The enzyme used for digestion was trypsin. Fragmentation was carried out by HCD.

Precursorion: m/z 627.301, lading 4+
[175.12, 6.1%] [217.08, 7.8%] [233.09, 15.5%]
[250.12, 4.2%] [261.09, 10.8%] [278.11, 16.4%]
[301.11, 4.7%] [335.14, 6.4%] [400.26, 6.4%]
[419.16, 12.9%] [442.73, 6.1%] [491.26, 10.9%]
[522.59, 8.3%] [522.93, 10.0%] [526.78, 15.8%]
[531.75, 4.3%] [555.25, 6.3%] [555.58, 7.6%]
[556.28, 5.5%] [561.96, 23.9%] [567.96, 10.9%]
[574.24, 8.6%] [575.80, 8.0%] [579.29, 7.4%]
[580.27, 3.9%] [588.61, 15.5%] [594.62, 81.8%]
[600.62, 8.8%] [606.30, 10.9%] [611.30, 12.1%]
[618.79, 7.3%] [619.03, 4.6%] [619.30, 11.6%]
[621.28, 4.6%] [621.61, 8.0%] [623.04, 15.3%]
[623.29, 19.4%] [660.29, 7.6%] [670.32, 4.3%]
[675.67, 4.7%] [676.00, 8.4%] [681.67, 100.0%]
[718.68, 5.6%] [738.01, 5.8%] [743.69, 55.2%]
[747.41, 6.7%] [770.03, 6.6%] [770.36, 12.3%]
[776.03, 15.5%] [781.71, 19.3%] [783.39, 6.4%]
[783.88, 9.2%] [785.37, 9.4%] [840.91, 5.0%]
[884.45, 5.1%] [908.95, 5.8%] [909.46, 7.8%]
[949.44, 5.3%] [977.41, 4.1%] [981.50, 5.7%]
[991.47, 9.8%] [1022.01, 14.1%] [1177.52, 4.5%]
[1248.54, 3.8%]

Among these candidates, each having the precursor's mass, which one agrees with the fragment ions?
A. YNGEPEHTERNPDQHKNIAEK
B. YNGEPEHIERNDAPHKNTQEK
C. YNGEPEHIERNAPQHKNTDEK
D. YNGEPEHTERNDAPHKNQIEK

Which one? B, YNGEPEHIERNDAPHKNTQEK.

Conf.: almost certain, 99%
Annotation: 619.30 (y5) | 747.41 (y6) | 884.45 (y7) | 442.73 (y7^2) | 981.50 (y8) | 491.26 (y8^2) | 526.78 (y9^2) | 783.88 (y13^2) | 522.93 (y13^3) | 908.95 (y15^2) | 606.30 (y15^3) | 1022.01 (y17^2) | 681.67 (y17^3) | 743.69 (y19^3) | 781.71 (y20^3) | 278.11 (b2) | 335.14 (b3) | 261.09 (b2-17) | 250.12 (a2) | 623.04 (parent-17^4) | 301.11 (NGE internal) | 623.29 (parent-17^4 M+1) | 909.46 (y15^2 M+1)